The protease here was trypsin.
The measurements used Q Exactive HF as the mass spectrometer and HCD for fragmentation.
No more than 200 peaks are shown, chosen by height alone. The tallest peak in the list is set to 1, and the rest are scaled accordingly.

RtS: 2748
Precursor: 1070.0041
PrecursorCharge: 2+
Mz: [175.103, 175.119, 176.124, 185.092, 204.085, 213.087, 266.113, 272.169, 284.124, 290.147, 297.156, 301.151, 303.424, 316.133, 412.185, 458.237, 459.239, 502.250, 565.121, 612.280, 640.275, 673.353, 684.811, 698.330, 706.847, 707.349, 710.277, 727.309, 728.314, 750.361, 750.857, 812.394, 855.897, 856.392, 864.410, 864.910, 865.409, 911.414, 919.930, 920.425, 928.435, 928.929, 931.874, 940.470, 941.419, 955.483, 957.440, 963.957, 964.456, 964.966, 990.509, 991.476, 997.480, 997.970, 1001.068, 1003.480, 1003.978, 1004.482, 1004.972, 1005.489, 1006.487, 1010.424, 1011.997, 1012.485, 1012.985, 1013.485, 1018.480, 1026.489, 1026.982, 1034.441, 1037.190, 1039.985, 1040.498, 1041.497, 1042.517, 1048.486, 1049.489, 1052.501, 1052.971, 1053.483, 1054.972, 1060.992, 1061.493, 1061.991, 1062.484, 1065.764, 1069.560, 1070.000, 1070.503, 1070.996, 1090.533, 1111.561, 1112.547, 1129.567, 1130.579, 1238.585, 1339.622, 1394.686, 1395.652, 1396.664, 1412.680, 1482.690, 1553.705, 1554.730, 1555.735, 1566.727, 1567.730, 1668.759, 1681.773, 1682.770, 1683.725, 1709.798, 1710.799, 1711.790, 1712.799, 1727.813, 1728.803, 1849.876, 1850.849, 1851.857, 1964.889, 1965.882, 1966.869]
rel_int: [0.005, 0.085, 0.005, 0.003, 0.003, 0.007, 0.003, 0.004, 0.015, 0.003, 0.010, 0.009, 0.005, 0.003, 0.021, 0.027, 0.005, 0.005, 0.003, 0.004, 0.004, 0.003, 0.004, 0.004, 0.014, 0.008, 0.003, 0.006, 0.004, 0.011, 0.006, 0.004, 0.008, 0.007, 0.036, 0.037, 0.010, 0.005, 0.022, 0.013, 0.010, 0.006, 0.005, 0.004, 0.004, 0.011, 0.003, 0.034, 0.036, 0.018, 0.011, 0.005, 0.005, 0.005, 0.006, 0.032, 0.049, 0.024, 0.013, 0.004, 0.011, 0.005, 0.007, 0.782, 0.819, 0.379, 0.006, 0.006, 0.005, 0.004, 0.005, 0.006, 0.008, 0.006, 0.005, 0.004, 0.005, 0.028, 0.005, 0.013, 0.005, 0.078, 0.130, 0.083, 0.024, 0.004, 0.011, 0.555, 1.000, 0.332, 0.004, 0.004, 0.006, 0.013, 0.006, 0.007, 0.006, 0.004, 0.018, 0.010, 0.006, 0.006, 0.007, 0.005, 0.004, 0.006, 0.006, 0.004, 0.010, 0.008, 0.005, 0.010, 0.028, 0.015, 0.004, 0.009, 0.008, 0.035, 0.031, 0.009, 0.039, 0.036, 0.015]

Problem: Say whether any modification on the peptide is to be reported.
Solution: No, nothing to report.

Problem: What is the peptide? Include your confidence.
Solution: DPAQPMSPGEATQSGARPADR
Certainty: 99%

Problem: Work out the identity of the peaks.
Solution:
175.119	y1
176.124	y1+i
185.092	a2
213.087	b2
266.113	b3-H2O
284.124	b3
290.147	y2
297.156	PAQ internal
301.151	ATQ internal
316.133	PMS internal
412.185	b4
458.237	y4
459.239	y4+i
612.280	a6
640.275	b6
698.330	y14-NH3²⁺
706.847	y14²⁺
707.349	y14²⁺+i
710.277	b7-NH3
727.309	b7
728.314	b7+i
750.361	y15²⁺
750.857	y15²⁺+i
812.394	y8-NH3
855.897	y17-NH3²⁺
856.392	y17-NH3²⁺+i
864.410	y17²⁺
864.910	y17²⁺+i
865.409	y17²⁺+2i
919.930	y18-NH3²⁺
920.425	y18-NH3²⁺+i
928.435	y18²⁺
928.929	y18²⁺+i
940.470	y9-NH3
963.957	y19²⁺
964.456	y19²⁺+i
964.966	y19²⁺+2i
1003.480	y20-H2O²⁺
1003.978	y20-NH3²⁺
1004.482	y20-NH3²⁺+i
1010.424	b10
1012.485	y20²⁺
1012.985	y20²⁺+i
1013.485	y20²⁺+2i
1060.992	precursor-H2O²⁺
1061.493	precursor-NH3²⁺
1061.991	precursor-NH3²⁺+i
1062.484	precursor-NH3²⁺+2i
1070.000	precursor²⁺
1070.503	precursor²⁺+i
1070.996	precursor²⁺+2i
1111.561	y11-H2O
1112.547	y11-NH3
1129.567	y11
1130.579	y11+i
1394.686	y14-H2O
1395.652	y14-NH3
1396.664	y14-NH3+i
1412.680	y14
1482.690	y15-NH3
1681.773	b17
1682.770	b17+i
1709.798	y17-H2O
1710.799	y17-NH3
1711.790	y17-NH3+i
1712.799	y17-NH3+2i
1727.813	y17
1728.803	y17+i
1849.876	b19
1964.889	b20
1965.882	b20+i

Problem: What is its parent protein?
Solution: Myb-binding protein 1A (MYBBP1A, Q9BQG0), residues 5 to 25.